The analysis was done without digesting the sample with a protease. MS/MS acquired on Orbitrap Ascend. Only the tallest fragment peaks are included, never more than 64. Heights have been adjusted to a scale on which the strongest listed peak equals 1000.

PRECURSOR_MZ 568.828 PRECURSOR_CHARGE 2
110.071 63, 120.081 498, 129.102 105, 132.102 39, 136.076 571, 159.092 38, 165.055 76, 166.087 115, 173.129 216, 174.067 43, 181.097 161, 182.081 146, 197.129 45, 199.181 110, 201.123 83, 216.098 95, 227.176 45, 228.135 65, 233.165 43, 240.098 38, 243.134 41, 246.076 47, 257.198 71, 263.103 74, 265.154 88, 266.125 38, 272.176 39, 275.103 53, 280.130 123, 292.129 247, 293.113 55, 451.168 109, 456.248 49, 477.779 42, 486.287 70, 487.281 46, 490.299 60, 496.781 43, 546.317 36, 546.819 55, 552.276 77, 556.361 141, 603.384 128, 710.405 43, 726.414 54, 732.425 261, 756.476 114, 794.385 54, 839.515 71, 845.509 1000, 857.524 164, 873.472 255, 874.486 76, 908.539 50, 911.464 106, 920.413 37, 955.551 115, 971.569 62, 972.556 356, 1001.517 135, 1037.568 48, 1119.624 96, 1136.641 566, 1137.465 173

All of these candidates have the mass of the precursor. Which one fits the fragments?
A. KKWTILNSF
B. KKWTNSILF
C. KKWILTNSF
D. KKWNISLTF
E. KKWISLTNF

E (KKWISLTNF).

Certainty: confident
Fragment ions: immonium F 120.081; immonium W 159.092; y1+ 166.087; b2+ 257.198; y2-NH3+ 263.103; y2+ 280.130; b8-NH3++ 477.779; b8++ 486.287; b4+ 556.361; b6+ 756.476; b7-H2O+ 839.515; b7+ 857.524; b8+ 971.569; precursor+ 1136.641
Probable co-eluting peptide: YQLELRTTL, 2+, precursor 568.82. Ions: y1+ 132.102; b2+ 292.129; y4+ 490.299; y5+ 603.384; y6+ 732.425; y7+ 845.509